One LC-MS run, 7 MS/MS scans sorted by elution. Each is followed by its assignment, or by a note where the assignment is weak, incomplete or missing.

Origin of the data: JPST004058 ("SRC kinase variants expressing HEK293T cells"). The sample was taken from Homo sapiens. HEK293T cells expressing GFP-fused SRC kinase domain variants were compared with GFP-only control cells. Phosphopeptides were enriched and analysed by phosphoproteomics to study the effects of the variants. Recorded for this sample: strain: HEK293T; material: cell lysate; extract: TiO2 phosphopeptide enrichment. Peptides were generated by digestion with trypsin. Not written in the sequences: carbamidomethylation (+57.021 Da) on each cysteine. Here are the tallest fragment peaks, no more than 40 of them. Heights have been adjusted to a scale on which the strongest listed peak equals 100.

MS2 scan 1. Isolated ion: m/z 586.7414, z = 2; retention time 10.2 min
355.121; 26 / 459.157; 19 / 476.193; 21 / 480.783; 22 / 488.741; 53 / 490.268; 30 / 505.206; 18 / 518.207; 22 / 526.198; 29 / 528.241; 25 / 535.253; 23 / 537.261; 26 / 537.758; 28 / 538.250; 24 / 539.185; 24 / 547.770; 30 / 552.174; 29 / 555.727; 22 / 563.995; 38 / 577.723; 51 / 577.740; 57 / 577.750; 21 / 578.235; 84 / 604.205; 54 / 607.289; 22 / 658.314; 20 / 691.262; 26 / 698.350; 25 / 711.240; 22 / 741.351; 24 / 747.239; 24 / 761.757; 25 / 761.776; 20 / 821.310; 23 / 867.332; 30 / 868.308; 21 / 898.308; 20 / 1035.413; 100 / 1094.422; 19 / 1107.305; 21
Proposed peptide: HSVY(ph)DTTNR (weak) or HS(ph)VYDTTNR (very weak)
Too few site-determining ions to place the modification firmly.
Annotated peaks (first sequence): {"518.207": "y8++", "537.758": "precursor-H3PO4++", "577.740": "precursor-H2O++", "578.235": "precursor-NH3++", "1035.413": "y8"}

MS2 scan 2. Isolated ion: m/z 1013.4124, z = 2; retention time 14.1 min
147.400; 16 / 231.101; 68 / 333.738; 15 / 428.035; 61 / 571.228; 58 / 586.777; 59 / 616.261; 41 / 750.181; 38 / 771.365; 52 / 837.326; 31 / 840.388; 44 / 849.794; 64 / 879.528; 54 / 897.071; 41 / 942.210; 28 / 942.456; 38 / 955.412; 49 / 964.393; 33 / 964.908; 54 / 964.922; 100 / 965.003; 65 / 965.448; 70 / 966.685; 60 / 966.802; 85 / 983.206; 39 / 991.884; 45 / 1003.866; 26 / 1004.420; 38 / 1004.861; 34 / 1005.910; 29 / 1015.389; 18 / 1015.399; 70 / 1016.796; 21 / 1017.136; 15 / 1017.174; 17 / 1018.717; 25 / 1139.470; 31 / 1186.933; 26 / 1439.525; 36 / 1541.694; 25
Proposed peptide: TESS(ph)PSEASQHSMQSPQK (weak) or T(ph)ESSPSEASQHSMQSPQK (very weak) or TES(ph)SPSEASQHSMQSPQK (very weak)
Too few site-determining ions to place the modification firmly.
Annotated peaks (first sequence): {"231.101": "b2", "571.228": "b6-H3PO4", "771.365": "y14++", "942.456": "y8", "1004.420": "precursor-H2O++", "1439.525": "b13", "1541.694": "y14"}

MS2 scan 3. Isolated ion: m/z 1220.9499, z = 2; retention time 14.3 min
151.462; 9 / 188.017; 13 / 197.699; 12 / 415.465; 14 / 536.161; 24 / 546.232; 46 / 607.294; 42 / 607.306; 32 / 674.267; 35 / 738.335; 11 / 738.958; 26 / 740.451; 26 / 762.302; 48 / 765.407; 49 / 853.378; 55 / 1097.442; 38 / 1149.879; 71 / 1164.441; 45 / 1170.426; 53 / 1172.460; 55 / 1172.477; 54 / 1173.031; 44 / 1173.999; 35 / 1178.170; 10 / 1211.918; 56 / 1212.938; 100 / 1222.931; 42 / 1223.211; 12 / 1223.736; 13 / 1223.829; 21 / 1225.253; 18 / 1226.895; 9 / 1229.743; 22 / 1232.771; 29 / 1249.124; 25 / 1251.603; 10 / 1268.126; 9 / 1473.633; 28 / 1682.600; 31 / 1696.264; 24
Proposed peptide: S(ph)QNSQESTADESEDDMSSQASK (very weak) or SQNSQESTADES(ph)EDDMSSQASK (very weak) or SQNSQES(ph)TADESEDDMSSQASK (very weak) or SQNSQEST(ph)ADESEDDMSSQASK (very weak)
Too few site-determining ions to place the modification firmly.
Annotated peaks (first sequence): {"607.306": "y6", "738.335": "y7", "853.378": "y8", "1097.442": "y10"}

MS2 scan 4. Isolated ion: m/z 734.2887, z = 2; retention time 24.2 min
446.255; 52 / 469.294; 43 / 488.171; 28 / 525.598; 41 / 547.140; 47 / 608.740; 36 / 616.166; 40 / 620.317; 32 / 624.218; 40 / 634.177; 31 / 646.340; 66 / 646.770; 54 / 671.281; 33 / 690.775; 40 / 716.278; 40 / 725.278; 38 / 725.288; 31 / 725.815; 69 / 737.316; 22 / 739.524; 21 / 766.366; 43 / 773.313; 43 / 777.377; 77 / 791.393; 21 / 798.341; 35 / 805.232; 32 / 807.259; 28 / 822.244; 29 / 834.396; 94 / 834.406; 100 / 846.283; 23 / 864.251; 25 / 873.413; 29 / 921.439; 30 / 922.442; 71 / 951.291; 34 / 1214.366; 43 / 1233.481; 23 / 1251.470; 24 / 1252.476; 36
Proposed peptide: SEY(ph)SSGMEADIAK (strong)
Annotated peaks: {"446.255": "y4", "547.140": "b4", "616.166": "b5-H2O", "634.177": "b5", "646.340": "y6", "690.775": "y12++", "725.288": "precursor-H2O++", "777.377": "y7", "822.244": "b7", "834.406": "y8", "921.439": "y9", "951.291": "b8", "1233.481": "y11-H2O"}

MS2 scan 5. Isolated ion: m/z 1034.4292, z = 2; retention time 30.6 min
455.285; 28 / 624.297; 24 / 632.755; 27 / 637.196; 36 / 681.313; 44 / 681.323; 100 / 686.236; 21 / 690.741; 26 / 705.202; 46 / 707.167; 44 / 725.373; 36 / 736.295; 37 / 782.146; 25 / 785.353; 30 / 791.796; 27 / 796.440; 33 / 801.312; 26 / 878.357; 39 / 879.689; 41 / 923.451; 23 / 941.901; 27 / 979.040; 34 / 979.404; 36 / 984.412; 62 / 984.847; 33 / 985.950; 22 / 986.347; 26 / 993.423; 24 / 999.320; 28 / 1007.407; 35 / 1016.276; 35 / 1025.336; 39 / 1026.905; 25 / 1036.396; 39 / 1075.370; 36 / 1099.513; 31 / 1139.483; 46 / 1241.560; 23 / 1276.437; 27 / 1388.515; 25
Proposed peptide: ADQQY(ph)ECVAEIGEGAYGK (weak)
Annotated peaks: {"624.297": "y6", "681.323": "y7", "923.451": "y9"}

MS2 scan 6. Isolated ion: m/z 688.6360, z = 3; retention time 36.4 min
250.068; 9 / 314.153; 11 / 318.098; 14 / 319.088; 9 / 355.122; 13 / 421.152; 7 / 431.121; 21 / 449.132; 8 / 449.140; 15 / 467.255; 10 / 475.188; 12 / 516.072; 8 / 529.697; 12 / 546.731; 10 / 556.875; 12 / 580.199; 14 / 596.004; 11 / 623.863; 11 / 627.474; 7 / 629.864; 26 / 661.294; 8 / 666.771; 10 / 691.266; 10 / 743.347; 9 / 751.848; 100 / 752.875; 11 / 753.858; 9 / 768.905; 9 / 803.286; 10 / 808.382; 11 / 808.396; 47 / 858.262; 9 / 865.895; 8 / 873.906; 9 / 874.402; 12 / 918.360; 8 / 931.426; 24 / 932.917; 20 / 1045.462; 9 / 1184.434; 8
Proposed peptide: SDDMIETVY(ph)NDRGEIVK (strong)
Annotated peaks: {"318.098": "b3", "431.121": "b4-H2O", "449.132": "b4", "475.188": "internal-DDMI", "691.266": "b6", "743.347": "y12-NH3++", "751.848": "y12++", "808.396": "y13++", "873.906": "y14++", "874.402": "y14++ isotope", "931.426": "y15++"}

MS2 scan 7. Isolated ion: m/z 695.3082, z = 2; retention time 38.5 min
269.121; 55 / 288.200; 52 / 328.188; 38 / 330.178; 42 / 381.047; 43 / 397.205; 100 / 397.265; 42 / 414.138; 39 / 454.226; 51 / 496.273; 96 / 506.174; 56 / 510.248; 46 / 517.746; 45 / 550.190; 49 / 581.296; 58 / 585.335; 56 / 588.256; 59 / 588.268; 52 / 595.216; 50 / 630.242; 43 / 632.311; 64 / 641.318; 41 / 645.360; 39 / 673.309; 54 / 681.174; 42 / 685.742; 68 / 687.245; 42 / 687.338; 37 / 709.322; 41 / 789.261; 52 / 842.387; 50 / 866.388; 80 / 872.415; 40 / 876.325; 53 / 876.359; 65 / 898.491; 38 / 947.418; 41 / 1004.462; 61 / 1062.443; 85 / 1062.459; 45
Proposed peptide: DVLSVAFS(ph)SDNR (weak) or DVLSVAFSS(ph)DNR (very weak)
Too few site-determining ions to place the modification firmly.
Annotated peaks (first sequence): {"328.188": "b3", "397.205": "b4-H2O", "496.273": "b5-H2O", "585.335": "b6", "588.256": "y10++", "876.325": "y7", "1062.443": "y9"}